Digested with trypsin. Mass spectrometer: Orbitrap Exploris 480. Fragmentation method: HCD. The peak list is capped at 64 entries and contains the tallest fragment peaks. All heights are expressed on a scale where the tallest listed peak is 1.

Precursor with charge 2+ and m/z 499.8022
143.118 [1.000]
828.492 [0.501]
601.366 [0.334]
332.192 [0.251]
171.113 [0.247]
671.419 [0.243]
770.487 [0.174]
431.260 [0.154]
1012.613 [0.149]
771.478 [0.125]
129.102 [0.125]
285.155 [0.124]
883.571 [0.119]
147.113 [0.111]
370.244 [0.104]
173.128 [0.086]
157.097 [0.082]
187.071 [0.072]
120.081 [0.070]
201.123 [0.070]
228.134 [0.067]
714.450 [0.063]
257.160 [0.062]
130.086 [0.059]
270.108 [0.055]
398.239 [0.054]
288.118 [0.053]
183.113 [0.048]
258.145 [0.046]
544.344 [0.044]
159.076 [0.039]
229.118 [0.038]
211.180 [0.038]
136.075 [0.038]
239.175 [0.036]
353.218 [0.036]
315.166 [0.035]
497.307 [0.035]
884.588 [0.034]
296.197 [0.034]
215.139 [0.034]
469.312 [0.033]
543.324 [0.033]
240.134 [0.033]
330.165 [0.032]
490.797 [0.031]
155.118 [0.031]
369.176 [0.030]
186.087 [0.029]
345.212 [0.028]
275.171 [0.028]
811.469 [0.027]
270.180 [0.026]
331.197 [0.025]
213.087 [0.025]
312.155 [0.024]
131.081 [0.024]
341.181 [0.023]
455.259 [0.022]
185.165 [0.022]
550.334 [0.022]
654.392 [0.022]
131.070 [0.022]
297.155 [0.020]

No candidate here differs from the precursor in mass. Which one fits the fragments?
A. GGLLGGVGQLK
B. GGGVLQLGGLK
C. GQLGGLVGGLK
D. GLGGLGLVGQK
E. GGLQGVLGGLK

Selected: D, GLGGLGLVGQK.

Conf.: high, 99%
Peak assignments:
147.113	y1 +K
275.171	y2 +Q
332.192	y3 +G
431.260	y4 +V
544.344	y5 +L
601.366	y6 +G
714.450	y7 +L
771.478	y8 +G
828.492	y9 +G
171.113	b2 +GL
228.134	b3 +G
285.155	b4 +G
398.239	b5 +L
455.259	b6 +G
129.102	y1-H2O
130.086	y1-NH3
257.160	y2-H2O
258.145	y2-NH3
315.166	y3-NH3
811.469	y9-NH3
550.334	b7-H2O
143.118	a2
370.244	a5
490.797	p-H2O++
186.087	internal GQ
270.180	internal GLV
Probable co-eluting peptide: VGETVELVGLRPTK [z=3] - b2 157.097, y3 345.212, y6 671.419, y7 770.487, y8 883.571, y9 1012.613